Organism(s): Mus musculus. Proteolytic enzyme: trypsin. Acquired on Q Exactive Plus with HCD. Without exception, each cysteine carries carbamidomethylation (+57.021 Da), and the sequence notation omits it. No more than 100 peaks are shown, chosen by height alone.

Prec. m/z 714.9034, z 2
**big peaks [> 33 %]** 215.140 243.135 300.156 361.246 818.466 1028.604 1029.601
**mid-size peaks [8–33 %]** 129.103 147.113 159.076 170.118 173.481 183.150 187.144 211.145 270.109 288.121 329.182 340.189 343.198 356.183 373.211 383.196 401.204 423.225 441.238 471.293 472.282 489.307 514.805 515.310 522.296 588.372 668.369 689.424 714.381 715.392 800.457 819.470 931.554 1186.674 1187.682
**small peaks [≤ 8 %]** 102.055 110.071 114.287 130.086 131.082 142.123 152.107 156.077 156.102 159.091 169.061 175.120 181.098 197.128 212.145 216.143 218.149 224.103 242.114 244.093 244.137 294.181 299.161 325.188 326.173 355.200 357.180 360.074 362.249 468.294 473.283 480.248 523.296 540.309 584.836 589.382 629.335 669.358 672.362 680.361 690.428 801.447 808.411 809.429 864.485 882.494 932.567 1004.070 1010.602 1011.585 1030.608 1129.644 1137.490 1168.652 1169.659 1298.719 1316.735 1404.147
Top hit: IEGTPLETVQK(+86.04)K (high)
Mods: hydroxyisobutyrylation on K11
Calculated monoisotopic mass: 1427.7872 Da
Precursor mass error: +3.6 ppm
Bonds covered: 10 of 11
From protein: NADH dehydrogenase [ubiquinone] 1 beta subcomplex subunit 3 (Ndufb3, Q9CQZ6)
Location: 30-41
Precursor neutral mass: 1427.792 Da
Order not shown by the fragments: I1-E2
Peaks accounted for:
147.113 → y1
361.246 → y2
489.307 → y3
588.372 → y4
689.424 → y5
818.466 → y6
931.554 → y7
1028.604 → y8
514.805 → y8^2+
1129.644 → y9
1186.674 → y10
243.135 → b2
300.156 → b3
401.204 → b4
129.103 → y1-H2O
130.086 → y1-NH3
471.293 → y3-H2O
472.282 → y3-NH3
800.457 → y6-H2O
801.447 → y6-NH3
1010.602 → y8-H2O
1011.585 → y8-NH3
1168.652 → y10-H2O
1169.659 → y10-NH3
584.836 → y10-H2O^2+
383.196 → b4-H2O
480.248 → b5-H2O
215.140 → a2
373.211 → a4
131.082 → int GT-CO
159.076 → int GT
183.150 → int PL-CO
211.145 → int PL
270.109 → int EGT-H2O
288.121 → int EGT
329.182 → int TVQ
340.189 → int PLE
343.198 → int QK(+86.04)
441.238 → int TPLE
540.309 → int PLETV
668.369 → int PLETVQ
102.055 → immonium E
216.143 → a2 isotope
244.137 → b2 isotope
362.249 → y2 isotope
473.283 → y3-NH3 isotope
515.310 → y8^2+ isotope
690.428 → y5 isotope
819.470 → y6 isotope
1029.601 → y8 isotope
1030.608 → y8 2nd isotope
1187.682 → y10 isotope